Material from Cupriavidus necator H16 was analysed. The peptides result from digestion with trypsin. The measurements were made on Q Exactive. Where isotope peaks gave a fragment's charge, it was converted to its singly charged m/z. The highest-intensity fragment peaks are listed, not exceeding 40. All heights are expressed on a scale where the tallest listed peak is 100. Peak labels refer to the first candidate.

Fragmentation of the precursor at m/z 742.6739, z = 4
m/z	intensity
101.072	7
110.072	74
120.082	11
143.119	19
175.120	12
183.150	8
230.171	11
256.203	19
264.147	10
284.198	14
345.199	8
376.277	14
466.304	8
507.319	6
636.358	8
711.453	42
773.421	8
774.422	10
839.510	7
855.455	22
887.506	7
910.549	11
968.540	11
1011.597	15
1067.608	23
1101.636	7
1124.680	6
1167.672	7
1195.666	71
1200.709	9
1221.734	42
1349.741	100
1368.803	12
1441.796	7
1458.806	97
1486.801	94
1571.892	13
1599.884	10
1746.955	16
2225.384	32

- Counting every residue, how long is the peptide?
  Its length is 26 residues.

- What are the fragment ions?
  175.120,y1+
711.453,y7+
839.510,y8+
910.549,y9+
1011.597,y10+
1124.680,y11+
1221.734,y12+
1368.803,y13+
345.199,b1+
855.455,b6+
968.540,b7+
1067.608,b8+
1195.666,b9+
1349.741,b11+
1486.801,b12+
1599.884,b13+
1746.955,b14+
1167.672,a9+
1458.806,a12+
1571.892,a13+
101.072,imm. Q
110.072,imm. H
120.082,imm. F
230.171,tag ion

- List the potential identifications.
  1. (tmt)-DARPADLVQPGHIFPLTAQPGGVLIR (very strong)